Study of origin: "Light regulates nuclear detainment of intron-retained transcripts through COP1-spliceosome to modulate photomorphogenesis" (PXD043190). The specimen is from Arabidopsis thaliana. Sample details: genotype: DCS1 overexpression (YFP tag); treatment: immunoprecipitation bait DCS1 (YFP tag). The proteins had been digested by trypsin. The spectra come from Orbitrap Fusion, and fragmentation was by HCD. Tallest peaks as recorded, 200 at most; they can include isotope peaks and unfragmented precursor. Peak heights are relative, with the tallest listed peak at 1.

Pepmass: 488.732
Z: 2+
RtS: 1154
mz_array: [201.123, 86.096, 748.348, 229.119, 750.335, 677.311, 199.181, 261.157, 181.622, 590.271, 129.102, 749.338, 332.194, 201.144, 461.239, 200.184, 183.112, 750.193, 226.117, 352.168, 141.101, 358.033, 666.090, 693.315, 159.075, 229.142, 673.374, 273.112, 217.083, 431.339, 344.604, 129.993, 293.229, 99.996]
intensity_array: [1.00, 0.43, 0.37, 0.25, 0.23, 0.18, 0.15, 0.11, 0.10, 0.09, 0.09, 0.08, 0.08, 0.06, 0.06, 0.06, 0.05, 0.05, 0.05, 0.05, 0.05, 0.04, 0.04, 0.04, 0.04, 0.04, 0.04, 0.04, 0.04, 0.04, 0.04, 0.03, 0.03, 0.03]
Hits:
- IDASEEANK | 45%
- DLASEEANK | 45%
Precursor neutral mass: 975.449 Da
Ion assignments under the best match: 261.157 is y2+, 332.194 is y3+, 461.239 is y4+, 677.311 is y6+, 748.348 is y7+, 229.119 is b2+, 129.102 is y1-H2O+, 201.123 is a2+, 159.075 is internal-AS, 217.083 is internal-SE, 86.096 is immonium L/I